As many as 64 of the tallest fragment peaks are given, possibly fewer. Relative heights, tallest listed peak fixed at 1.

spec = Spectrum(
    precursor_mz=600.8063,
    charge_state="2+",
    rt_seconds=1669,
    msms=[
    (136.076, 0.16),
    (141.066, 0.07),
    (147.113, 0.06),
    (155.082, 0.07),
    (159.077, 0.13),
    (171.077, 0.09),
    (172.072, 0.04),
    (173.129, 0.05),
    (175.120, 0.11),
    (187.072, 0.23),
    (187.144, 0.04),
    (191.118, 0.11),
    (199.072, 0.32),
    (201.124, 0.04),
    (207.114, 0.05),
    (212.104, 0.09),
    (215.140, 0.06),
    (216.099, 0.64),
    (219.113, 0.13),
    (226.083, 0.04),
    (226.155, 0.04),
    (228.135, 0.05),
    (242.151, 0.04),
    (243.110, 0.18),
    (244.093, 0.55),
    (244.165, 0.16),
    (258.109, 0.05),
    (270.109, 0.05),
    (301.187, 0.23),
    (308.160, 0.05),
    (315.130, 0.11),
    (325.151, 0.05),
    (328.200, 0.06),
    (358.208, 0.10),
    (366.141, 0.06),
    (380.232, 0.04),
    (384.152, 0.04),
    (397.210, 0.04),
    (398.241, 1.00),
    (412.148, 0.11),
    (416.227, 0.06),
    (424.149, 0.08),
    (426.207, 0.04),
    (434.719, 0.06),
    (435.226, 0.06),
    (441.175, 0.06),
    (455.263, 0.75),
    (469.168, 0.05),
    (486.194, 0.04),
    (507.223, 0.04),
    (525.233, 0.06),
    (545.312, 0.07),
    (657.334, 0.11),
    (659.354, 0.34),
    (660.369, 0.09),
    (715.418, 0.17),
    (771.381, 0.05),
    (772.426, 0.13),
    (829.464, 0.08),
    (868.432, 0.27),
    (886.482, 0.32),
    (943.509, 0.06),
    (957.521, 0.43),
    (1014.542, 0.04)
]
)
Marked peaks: 147.113 y1+, 244.165 y2+, 301.187 y3+, 398.241 y4+, 545.312 y5+, 715.418 y7+, 358.208 y7++, 829.464 y8+, 886.482 y9+, 957.521 y10+, 244.093 b2+, 315.130 b3+, 486.194 b5+, 226.155 y2-H2O+, 380.232 y4-H2O+, 435.226 y9-NH3++, 226.083 b2-H2O+, 469.168 b5-NH3+, 216.099 a2+, 155.082 int. PG, 172.072 int. GN, 228.135 int. NI, 243.110 int. AGN, 258.109 int. EAG
Likeliest peptide: [Carbamidomethyl]-GEAGNIGFPGPK
Probability: 50%
Not ruled out: GE[Carbamidomethyl]AGNIGFPGPK, 10%
Positional isomers that this scan does not fully resolve.
Observed mass: 1199.598 Da

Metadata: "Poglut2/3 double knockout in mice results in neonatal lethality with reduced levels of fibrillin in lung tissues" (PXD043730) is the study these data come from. Sample source (organism): Mus musculus. Digestion enzyme: trypsin. Spectra from Q Exactive, fragmentation method HCD.